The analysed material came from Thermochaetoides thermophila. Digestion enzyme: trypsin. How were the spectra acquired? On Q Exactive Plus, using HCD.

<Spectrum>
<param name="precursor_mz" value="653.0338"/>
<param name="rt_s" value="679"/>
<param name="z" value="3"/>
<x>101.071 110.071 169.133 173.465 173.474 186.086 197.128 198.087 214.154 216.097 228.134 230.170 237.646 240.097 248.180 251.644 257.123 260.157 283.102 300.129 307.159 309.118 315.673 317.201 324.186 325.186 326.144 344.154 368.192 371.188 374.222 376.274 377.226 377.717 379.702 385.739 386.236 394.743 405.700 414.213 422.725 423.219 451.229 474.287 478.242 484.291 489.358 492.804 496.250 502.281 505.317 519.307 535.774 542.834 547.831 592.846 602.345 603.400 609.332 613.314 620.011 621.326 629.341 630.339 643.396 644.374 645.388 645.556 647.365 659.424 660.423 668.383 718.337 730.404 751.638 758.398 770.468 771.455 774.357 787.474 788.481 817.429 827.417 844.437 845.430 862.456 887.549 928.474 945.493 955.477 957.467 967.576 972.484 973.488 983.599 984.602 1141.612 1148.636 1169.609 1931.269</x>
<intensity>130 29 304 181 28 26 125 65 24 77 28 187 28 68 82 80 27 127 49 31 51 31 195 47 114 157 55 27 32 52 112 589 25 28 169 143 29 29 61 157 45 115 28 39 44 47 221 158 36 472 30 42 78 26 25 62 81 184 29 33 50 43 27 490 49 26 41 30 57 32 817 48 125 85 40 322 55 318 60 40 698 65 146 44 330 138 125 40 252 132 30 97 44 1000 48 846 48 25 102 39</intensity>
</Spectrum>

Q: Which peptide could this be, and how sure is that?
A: {"[+229.1629]-SGQQQSQPVQGNIK[+229.1629]": "99%"}

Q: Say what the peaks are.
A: 973.488 is b_7; 984.602 is y_7; 660.423 is y_4; 788.481 is y_5; 376.274 is y_1; 630.339 is b_4; 502.281 is b_3; 845.430 is b_6; 758.398 is b_5; 771.455 is y_5-NH3; 169.133 is int PV-CO; 945.493 is a_7; 489.358 is y_2; 230.170 is cleaved tag; 603.400 is y_3; 492.804 is y_7 2+; 325.186 is int QPV; 827.417 is b_6-H2O; 955.477 is b_7-H2O; 101.071 is Q immonium; 197.128 is int PV; 887.549 is y_6; 374.222 is b_2; 1169.609 is b_9; 967.576 is y_7-NH3; 730.404 is a_5; 602.345 is a_4; 216.097 is int QS; 198.087 is int QS-H2O; 817.429 is a_6; 326.144 is int QQS-H2O; 643.396 is y_4-NH3; 1141.612 is a_9; 484.291 is y_7-NH3 2+; 317.201 is b_1; 474.287 is a_3; 496.250 is int PVQGN; 613.314 is b_4-NH3; 300.129 is int QGN; 394.743 is y_5 2+; 609.332 is int PVQGNI; 228.134 is int VQ; 257.123 is int QQ; 344.154 is int QQS; 186.086 is int GQ